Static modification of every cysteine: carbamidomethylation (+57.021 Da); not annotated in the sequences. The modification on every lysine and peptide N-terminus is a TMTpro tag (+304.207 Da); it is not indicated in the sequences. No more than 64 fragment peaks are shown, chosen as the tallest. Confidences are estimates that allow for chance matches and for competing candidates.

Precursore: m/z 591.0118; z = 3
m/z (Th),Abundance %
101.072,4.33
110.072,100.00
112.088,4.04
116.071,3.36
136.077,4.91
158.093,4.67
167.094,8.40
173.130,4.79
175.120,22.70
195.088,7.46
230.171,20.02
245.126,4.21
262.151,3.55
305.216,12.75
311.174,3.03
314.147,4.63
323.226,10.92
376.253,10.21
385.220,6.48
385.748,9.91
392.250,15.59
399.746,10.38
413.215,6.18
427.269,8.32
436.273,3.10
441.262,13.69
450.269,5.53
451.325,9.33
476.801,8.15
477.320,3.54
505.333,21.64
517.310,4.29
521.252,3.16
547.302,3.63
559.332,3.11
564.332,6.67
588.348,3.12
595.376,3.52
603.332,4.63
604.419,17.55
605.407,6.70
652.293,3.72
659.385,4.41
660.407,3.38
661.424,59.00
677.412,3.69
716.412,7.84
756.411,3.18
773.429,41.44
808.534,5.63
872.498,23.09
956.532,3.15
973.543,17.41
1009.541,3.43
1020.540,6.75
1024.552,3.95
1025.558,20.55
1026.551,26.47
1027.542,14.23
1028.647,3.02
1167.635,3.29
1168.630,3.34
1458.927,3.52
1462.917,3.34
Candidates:
  SLVGHTVGGAAGVVSR | confident
Modified residues: only the fixed ones
Chemical formula: C70[13C]7H132N22[15N]2O23
Theoretical neutral mass: 1770.0073 Da
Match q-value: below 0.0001
Protein match: Intermembrane lipid transfer protein VPS13C (Vps13c, Q8BX70)
Taxon: Mus musculus
Ion assignments: y1 +R at 175.120, y2 +S at 262.151, y5 +GVV at 517.310, y6 +A at 588.348, y7 +A at 659.385, y8 +G at 716.412, y9 +G at 773.429, y10 +V at 872.498, y11 +T at 973.543, y13 +GH at 1167.635, b1 +S at 392.250, b2 +L at 505.333, b4 +VG at 661.424, b5(2+) +H at 399.746, b6(2+) +T at 450.269, y1-NH3 at 158.093, y2-NH3 at 245.126, b6-H2O(2+) at 441.262, internal GH-CO at 167.094, internal GH at 195.088, immonium H at 110.072, immonium R-NH3 at 112.088, cleaved tag at 305.216, y13 isotope at 1168.630

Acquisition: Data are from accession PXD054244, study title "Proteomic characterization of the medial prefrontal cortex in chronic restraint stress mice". Source organism: Mus musculus. The sample: material: medial prefrontal cortex. The proteins underwent trypsin digestion. Instrument used: Orbitrap Fusion Lumos.